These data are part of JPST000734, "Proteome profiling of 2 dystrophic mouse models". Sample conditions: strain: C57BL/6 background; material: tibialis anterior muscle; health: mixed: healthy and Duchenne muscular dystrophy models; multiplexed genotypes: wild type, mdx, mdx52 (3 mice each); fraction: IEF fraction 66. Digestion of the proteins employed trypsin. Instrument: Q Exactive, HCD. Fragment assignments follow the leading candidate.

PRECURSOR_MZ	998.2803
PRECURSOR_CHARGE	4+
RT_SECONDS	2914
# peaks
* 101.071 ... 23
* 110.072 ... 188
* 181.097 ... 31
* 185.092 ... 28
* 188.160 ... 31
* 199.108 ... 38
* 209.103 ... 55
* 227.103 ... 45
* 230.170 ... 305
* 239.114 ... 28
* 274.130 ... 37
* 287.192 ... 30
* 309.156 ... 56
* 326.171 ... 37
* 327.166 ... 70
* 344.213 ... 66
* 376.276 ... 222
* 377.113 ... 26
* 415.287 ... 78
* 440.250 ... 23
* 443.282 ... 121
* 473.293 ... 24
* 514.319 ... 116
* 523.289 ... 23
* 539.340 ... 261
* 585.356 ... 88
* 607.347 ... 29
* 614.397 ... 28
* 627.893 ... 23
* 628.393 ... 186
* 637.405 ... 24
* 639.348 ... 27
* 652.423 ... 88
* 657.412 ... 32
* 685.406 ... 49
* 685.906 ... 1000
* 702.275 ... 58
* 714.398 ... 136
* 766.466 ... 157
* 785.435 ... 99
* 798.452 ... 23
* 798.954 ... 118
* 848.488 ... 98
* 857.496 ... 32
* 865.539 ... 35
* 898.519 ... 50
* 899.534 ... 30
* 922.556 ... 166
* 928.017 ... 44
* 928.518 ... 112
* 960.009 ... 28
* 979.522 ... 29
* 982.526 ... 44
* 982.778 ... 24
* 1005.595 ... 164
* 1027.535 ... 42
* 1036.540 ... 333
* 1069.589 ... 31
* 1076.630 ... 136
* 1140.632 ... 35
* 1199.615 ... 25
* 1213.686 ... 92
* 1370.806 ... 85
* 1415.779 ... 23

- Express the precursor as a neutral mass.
  M = (m/z − 1.00728) × 4 = 3989.092 Da.

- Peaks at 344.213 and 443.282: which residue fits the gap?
  The observed gap, 99.069, agrees with the residue mass of valine (V), 99.068.

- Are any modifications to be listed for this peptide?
  Yes, record a TMT 6/10/11-plex tag on the N-terminus, a TMT 6/10/11-plex tag on K9, carbamidomethylation on C14, oxidation on M25 and a TMT 6/10/11-plex tag on K31.

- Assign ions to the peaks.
  376.28 = y1 | 539.34 = y2 | 652.42 = y3 | 766.47 = y4 | 865.54 = y5 | 922.56 = y6 | 1069.59 = y7 | 1140.63 = y8 | 639.35 = y9(2+) | 960.01 = y15(2+) | 287.19 = b1 | 344.21 = b2 | 443.28 = b3 | 514.32 = b4 | 585.36 = b5 | 714.40 = b6 | 785.44 = b7 | 898.52 = b8 | 628.39 = b9(2+) | 1370.81 = b10 | 685.91 = b10(2+) | 798.95 = b12(2+) | 848.49 = b13(2+) | 1036.54 = b16(2+) | 1199.62 = b19(2+) | 1005.60 = y7-CH4SO | 1076.63 = y8-CH4SO | 1213.69 = y9-CH4SO | 607.35 = y9-CH4SO(2+) | 1415.78 = y11-CH4SO | 928.02 = y15-CH4SO(2+) | 1027.54 = b16-H2O(2+) | 415.29 = a3 | 181.10 = int(PT-H2O) | 199.11 = int(PT) | 209.10 = int(HA) | 227.10 = int(PE) | 239.11 = int(TH) | 309.16 = int(PTQ-H2O) | 326.17 = int(PEV) | 327.17 = int(PTQ) | 377.11 = int(C[Carbamidomethyl]TD) | 440.25 = int(PTQL) | 473.29 = int(K[TMT6plex]D) | 657.41 = int(ALK[TMT6plex]D) | 702.28 = int(PEVC[Carbamidomethyl]TD) | 101.07 = imm(Q) | 110.07 = imm(H) | 230.17 = tag ion

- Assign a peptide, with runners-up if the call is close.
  {"[TMT6plex]-GGVAAEALK[TMT6plex]DPEVC[Carbamidomethyl]TDPTQLTTHAM[Oxidation]GVNIYK[TMT6plex]": "99%"}

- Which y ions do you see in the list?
  y1, y2, y3, y4, y5, y6, y7, y8, y9 and y15.